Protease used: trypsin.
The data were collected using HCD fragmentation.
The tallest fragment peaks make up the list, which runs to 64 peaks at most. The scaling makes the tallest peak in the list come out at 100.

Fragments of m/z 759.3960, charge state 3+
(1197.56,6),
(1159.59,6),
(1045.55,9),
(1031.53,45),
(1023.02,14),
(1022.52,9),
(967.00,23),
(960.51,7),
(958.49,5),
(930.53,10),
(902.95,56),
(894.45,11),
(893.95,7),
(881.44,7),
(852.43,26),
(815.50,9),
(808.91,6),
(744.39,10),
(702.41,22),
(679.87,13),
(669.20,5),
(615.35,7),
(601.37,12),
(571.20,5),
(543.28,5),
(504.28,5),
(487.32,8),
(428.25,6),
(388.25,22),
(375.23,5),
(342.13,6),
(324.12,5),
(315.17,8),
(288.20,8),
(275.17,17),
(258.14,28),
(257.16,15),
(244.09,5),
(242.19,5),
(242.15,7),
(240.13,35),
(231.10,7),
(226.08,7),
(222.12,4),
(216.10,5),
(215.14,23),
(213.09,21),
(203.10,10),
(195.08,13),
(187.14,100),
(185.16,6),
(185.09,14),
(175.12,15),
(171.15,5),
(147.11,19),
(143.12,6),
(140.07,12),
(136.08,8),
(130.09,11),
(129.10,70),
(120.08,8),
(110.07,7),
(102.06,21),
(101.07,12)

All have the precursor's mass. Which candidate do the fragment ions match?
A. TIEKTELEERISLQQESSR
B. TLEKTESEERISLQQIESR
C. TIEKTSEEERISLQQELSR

(C)

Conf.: confident, 99%
Fragment matches: {"a2": 187.14, "y15^2": 902.95, "y17^2": 1031.53, "int. EK-18": 240.13, "int. EK": 258.14, "y14^2": 852.43, "y16^2": 967.00, "b2": 215.14, "E immonium": 102.06, "y1": 175.12, "y17-17^2": 1023.02, "y11^2": 679.87, "Q immonium": 101.07, "y15-18^2 M+1": 894.45, "y12^2": 744.39, "y17-18^2": 1022.52, "int. LQ": 242.15, "y15-18^2": 893.95, "y8": 960.51, "y10^2": 615.35, "y13^2": 808.91, "y3": 375.23, "y16-17^2": 958.49, "y4": 504.28}